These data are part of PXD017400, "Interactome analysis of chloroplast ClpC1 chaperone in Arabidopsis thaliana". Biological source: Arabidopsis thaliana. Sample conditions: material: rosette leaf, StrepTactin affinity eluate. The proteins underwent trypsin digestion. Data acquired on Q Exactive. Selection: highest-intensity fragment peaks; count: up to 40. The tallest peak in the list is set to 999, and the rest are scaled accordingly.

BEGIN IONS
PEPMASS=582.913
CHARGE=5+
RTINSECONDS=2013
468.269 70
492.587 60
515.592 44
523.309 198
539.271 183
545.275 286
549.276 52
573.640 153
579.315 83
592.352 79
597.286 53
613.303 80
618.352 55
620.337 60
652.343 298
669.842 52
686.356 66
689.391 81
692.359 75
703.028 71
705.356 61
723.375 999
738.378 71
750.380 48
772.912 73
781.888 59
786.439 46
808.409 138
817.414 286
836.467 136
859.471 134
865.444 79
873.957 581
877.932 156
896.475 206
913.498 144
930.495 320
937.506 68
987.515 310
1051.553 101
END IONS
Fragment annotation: y4 (523.309), y5 (652.343), y6 (723.375), y7 (836.467), y8 (937.506), y9 (1051.553), b9 2+ (549.276), b10 2+ (613.303), b11 2+ (669.842), b12 2+ (738.378), b12 3+ (492.587), b13 2+ (781.888), b14 2+ (817.414), b14 3+ (545.275), b15 2+ (873.957), b16 2+ (930.495), b17 2+ (987.515), b18 3+ (692.359), y6-H2O (705.356), b14-H2O 2+ (808.409), b15-NH3 2+ (865.444), parent-H2O 5+ (579.315)
Best candidate: HLKFNEQAEQIHSAIINTIAEGKYR - almost certain
Mods: none
Chemical formula: C129H204N38O39
Matched intensity: 72%
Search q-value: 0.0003
Precursor neutral mass: 2909.529 Da
Order not fixed by the main ion series: H1-E9, G22-R25